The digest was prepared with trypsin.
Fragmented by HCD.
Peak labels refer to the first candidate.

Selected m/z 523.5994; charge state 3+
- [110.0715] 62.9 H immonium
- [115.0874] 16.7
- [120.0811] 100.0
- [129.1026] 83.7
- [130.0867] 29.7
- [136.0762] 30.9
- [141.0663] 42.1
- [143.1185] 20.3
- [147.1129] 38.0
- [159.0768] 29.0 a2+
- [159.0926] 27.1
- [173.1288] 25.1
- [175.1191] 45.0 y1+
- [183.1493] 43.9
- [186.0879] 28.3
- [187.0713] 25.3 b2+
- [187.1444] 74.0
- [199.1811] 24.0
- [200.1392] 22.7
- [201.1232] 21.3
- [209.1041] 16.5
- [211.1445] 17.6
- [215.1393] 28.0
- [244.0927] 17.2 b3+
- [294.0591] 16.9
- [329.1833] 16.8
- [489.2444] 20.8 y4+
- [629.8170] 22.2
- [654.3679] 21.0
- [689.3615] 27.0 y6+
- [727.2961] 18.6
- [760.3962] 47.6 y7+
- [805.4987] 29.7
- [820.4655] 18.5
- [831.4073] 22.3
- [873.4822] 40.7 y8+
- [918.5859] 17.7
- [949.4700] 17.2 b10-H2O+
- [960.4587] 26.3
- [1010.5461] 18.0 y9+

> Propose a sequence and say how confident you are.
ADGMIAHLASLAENR, probability 0.99

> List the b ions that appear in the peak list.
b2 and b3.

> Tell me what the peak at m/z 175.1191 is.
The ion y1+ gives the peak at m/z 175.1191; it corresponds to the last residue (R), charge 1+.

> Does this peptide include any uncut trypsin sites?
The peptide contains none.